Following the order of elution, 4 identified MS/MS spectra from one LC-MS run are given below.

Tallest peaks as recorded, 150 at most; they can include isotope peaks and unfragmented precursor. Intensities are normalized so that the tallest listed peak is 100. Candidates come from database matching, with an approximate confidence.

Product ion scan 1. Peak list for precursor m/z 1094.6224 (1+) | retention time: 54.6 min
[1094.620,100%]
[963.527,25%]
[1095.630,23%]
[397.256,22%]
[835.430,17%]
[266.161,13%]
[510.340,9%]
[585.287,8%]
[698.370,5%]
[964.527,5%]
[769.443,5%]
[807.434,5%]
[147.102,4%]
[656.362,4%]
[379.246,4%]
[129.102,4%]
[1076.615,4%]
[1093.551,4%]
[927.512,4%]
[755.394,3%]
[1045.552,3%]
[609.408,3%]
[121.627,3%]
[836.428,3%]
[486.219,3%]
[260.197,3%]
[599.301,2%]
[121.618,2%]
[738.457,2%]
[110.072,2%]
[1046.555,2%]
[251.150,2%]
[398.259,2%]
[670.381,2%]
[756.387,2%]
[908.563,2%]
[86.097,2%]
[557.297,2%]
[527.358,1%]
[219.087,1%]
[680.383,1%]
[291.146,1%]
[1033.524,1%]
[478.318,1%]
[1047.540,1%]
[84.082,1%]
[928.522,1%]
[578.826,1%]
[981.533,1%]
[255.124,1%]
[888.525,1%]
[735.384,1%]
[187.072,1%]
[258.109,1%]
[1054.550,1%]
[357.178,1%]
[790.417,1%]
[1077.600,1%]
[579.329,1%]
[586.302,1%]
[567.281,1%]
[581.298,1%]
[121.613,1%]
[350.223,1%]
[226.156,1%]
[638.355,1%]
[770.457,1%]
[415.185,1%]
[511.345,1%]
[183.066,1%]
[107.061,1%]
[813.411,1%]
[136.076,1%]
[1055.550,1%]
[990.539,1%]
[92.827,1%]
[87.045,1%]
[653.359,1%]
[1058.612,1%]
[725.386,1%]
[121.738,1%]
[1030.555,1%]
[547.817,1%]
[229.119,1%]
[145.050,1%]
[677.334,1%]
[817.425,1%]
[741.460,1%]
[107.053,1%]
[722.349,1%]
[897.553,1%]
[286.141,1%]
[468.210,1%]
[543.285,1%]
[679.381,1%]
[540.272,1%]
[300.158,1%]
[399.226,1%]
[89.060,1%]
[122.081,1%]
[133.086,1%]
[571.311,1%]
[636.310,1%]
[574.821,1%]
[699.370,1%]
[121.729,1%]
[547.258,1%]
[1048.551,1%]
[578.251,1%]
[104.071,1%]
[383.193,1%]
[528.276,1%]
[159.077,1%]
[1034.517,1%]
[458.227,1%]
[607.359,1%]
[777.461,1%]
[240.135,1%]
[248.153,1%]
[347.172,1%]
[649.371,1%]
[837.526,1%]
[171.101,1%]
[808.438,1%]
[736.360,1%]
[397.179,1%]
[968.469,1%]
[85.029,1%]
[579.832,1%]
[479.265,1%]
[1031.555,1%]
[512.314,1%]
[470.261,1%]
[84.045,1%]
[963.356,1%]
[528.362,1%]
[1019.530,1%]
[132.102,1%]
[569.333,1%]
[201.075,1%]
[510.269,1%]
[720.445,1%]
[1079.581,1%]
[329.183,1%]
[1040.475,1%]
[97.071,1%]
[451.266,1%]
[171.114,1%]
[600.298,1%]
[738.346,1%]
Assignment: GEAVEVIHKL
Match confidence: firm, 99%
Competing matches: -
Identified fragments:
84.045 imm(E-H2O)
84.082 imm(K-NH3)
86.097 imm(L/I)
110.072 imm(H)
132.102 y(1)+
159.077 a(2)+
171.114 internal AV
187.072 b(2)+
229.119 internal VE
251.150 internal IH
258.109 b(3)+
260.197 y(2)+
266.161 internal HK
300.158 internal EAV
329.183 a(4)+
357.178 b(4)+
379.246 y(3)-H2O+
397.256 y(3)+
398.259 y(3)+ isotope
399.226 internal AVEV
458.227 a(5)+
468.210 b(5)-H2O+
478.318 internal VIHK
479.265 internal EVIH
486.219 b(5)+
510.340 y(4)+
511.345 y(4)+ isotope
557.297 a(6)+
567.281 b(6)-H2O+
585.287 b(6)+
609.408 y(5)+
670.381 a(7)+
698.370 b(7)+
699.370 b(7)+ isotope
720.445 y(6)-H2O+
738.457 y(6)+
807.434 a(8)+
808.438 a(8)+ isotope
817.425 b(8)-H2O+
835.430 b(8)+
836.428 b(8)+ isotope
837.526 y(7)+
908.563 y(8)+
963.527 b(9)+
964.527 b(9)+ isotope
1076.615 precursor-H2O+
1077.600 precursor-NH3+
1094.620 precursor+
1095.630 precursor+ isotope

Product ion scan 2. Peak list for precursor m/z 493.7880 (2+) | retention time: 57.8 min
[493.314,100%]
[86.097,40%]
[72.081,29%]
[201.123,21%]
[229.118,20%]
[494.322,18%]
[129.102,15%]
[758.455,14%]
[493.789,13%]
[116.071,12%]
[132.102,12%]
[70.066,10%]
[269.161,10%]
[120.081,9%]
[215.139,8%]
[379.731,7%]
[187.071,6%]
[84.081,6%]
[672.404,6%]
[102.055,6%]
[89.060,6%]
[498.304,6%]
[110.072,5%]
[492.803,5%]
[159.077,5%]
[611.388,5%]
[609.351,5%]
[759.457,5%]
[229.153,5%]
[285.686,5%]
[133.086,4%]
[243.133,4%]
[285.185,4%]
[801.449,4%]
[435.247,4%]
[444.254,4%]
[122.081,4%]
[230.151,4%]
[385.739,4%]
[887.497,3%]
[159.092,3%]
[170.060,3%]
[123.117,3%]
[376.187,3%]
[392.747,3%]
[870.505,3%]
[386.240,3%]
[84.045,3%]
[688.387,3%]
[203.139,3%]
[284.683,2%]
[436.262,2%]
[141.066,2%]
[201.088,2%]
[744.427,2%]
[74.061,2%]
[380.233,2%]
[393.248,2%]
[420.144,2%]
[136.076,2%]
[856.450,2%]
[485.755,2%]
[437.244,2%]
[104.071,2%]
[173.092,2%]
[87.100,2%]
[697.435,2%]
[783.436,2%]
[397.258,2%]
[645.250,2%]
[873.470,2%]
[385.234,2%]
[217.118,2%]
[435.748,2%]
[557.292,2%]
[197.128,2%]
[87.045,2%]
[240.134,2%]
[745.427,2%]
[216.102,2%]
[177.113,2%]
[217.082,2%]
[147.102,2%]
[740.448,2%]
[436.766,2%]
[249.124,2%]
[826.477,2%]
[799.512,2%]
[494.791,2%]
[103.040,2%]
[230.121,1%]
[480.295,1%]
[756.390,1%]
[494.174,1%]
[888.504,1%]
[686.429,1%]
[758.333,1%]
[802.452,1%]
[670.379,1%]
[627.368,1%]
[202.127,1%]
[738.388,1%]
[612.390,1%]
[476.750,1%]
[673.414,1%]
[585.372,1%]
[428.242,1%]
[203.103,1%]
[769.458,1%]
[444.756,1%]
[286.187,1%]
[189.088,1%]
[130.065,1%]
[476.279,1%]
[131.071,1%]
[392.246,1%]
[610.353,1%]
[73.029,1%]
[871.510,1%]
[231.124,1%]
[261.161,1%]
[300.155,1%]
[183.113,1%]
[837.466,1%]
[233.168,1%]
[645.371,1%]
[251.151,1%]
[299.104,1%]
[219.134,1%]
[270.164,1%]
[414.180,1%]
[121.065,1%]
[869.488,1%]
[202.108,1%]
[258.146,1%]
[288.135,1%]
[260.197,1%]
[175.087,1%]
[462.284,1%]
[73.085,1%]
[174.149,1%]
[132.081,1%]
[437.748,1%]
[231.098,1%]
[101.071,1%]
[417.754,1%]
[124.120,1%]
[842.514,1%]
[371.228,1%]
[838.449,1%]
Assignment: VEFLTKHL
Match confidence: firm, 99%
Competing matches: -
Protein match: BTB/POZ domain-containing protein 1 (BTBD1, Q9H0C5)
Protein positions: 168-175
Organism: Homo sapiens
Identified fragments:
72.081 imm(V)
73.085 imm(V) isotope
74.061 imm(T)
84.045 imm(E-H2O)
84.081 imm(K-NH3)
86.097 imm(L/I)
87.100 imm(L/I) isotope
102.055 imm(E)
110.072 imm(H)
120.081 imm(F)
132.102 y(1)+
197.128 internal LT-H2O
201.123 a(2)+
202.127 a(2)+ isotope
215.139 internal LT
229.118 b(2)+
230.121 b(2)+ isotope
230.151 internal TK
251.151 y(2)-H2O+
261.161 internal FL
269.161 y(2)+
270.164 y(2)+ isotope
376.187 b(3)+
379.731 y(6)++
380.233 y(6)++ isotope
397.258 y(3)+
428.242 b(7)++
435.247 y(7)-H2O++
435.748 y(7)-H2O++ isotope
444.254 y(7)++
444.756 y(7)++ isotope
480.295 y(4)-H2O+
493.789 precursor++
498.304 y(4)+
611.388 y(5)+
612.390 y(5)+ isotope
740.448 y(6)-H2O+
758.455 y(6)+
759.457 y(6)+ isotope
837.466 b(7)-H2O+
838.449 b(7)-NH3+
869.488 y(7)-H2O+
887.497 y(7)+
888.504 y(7)+ isotope

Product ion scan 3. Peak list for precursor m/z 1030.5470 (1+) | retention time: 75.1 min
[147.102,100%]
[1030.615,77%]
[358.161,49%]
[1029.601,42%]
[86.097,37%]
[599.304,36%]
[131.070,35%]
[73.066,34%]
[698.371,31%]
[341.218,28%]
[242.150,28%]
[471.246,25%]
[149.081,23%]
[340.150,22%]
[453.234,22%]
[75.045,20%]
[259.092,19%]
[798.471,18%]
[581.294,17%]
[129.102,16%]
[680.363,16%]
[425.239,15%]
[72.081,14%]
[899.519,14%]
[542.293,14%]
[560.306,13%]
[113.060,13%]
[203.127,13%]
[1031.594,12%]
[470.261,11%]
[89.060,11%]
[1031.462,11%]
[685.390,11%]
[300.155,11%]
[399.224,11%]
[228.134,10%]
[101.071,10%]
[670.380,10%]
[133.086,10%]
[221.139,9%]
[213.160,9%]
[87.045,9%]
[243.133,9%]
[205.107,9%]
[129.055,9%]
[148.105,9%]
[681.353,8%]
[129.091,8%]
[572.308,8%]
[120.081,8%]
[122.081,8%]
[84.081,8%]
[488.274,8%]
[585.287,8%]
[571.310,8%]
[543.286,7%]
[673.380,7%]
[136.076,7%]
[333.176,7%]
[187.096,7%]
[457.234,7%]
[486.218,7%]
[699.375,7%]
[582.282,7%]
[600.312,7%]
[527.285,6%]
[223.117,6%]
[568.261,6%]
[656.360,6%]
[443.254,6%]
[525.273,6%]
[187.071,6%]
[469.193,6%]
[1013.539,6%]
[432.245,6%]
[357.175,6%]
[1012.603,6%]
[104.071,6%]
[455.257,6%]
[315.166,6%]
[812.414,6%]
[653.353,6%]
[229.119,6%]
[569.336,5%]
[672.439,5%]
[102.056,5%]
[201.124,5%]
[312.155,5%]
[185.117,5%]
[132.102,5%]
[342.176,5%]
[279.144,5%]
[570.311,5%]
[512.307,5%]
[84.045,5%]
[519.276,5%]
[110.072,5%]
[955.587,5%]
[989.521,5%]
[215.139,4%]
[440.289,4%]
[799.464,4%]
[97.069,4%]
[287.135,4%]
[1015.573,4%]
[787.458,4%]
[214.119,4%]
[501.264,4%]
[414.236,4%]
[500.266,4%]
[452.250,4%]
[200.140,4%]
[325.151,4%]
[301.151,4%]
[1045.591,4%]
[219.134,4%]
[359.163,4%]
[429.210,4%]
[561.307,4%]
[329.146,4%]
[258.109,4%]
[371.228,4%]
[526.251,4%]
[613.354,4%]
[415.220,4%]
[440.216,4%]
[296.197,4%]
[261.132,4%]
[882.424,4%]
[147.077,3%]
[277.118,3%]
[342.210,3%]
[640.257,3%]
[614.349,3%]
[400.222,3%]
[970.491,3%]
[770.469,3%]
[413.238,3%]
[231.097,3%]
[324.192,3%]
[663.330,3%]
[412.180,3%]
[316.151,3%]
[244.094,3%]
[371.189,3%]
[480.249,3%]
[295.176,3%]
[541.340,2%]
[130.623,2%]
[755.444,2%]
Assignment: EEVLQVNSL
Match confidence: firm, 99%
Competing matches: -
Protein match: Extended synaptotagmin-1 (ESYT1, Q9BSJ8)
Protein positions: 778-786
Organism: Homo sapiens
Identified fragments:
72.081 imm(V)
84.045 imm(E-H2O)
86.097 imm(L/I)
101.071 imm(Q)
102.056 a(1)+
132.102 y(1)+
201.124 y(2)-H2O+
219.134 y(2)+
231.097 a(2)+
259.092 b(2)+
301.151 internal VNS
315.166 y(3)-H2O+
333.176 y(3)+
341.218 internal VLQ
342.176 internal QVN
358.161 b(3)+
359.163 b(3)+ isotope
414.236 y(4)-H2O+
415.220 y(4)-NH3+
429.210 internal QVNS
432.245 y(4)+
440.289 internal VLQV
453.234 b(4)-H2O+
470.261 internal EVLQ
471.246 b(4)+
542.293 y(5)-H2O+
560.306 y(5)+
561.307 y(5)+ isotope
571.310 a(5)+
581.294 b(5)-H2O+
582.282 b(5)-NH3+
599.304 b(5)+
600.312 b(5)+ isotope
656.360 y(6)-NH3+
670.380 a(6)+
680.363 b(6)-H2O+
698.371 b(6)+
699.375 b(6)+ isotope
812.414 b(7)+
882.424 b(8)-NH3+

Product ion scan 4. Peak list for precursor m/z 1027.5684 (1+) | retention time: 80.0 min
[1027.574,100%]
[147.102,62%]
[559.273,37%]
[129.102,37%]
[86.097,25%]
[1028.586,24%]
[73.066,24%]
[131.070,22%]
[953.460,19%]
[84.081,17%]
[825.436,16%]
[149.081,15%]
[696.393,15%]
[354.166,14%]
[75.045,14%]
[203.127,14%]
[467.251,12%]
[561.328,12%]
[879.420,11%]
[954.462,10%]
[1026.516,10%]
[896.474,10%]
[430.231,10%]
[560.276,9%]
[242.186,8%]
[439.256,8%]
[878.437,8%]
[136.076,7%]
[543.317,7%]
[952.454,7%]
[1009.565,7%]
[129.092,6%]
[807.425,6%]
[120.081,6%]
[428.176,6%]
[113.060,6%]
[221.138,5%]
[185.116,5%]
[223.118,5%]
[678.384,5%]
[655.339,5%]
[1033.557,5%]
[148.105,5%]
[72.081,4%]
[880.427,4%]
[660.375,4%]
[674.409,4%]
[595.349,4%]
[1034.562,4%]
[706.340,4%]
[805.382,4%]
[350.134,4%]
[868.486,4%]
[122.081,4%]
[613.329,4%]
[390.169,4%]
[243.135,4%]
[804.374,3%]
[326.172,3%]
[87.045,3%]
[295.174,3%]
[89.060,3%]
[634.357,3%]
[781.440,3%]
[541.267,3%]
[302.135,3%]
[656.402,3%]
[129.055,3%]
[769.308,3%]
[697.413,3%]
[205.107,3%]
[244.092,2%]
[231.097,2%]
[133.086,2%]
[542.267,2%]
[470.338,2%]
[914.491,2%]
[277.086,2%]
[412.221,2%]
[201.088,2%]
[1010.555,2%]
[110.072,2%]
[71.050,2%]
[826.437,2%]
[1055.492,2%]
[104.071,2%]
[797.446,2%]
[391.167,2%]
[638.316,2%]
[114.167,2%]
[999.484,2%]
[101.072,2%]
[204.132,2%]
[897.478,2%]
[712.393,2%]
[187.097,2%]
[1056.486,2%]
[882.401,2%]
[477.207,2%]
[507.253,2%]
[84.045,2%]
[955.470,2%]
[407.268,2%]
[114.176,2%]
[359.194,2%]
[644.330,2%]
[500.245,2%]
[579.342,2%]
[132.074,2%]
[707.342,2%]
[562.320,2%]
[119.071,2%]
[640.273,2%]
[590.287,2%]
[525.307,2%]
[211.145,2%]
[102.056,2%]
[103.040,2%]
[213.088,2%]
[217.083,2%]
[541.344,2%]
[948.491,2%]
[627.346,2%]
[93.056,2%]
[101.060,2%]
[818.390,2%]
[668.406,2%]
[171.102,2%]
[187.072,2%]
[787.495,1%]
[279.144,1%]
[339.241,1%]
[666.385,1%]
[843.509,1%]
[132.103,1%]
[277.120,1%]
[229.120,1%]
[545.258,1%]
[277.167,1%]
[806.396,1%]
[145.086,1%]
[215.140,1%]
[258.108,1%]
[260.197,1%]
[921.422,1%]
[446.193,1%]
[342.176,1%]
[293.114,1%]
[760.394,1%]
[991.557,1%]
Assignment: [Gln->pyro-Glu]-QELLKTEAL
Match confidence: firm, 99%
Competing matches: -
Protein match: Death-associated protein kinase 3 (DAPK3, O43293)
Protein positions: 383-391
Organism: Homo sapiens
Identified fragments:
84.045 a(1)+
84.081 imm(K-NH3)
86.097 imm(L/I)
101.072 imm(Q)
102.056 imm(E)
132.103 y(1)+
213.088 a(2)+
302.135 internal TEA
326.172 a(3)+
354.166 b(3)+
359.194 internal KTE
430.231 internal KTEA
439.256 a(4)+
467.251 b(4)+
543.317 y(5)-H2O+
561.328 y(5)+
595.349 b(5)+
656.402 y(6)-H2O+
674.409 y(6)+
678.384 b(6)-H2O+
696.393 b(6)+
787.495 y(7)+
797.446 a(7)+
807.425 b(7)-H2O+
825.436 b(7)+
826.437 b(7)+ isotope
896.474 b(8)+
897.478 b(8)+ isotope
1009.565 precursor-H2O+
1027.574 precursor+
1028.586 precursor+ isotope

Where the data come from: Biological source: Homo sapiens. Sample conditions: strain: HMy2.C1R transfected with HLA-B*40:02; material: B lymphoblastoid cells; extract: HLA class I-bound peptides (W6/32 immunoaffinity, acid elution). A protease was not used on the sample before the peptides were measured. Data were collected with HCD fragmentation on Q Exactive.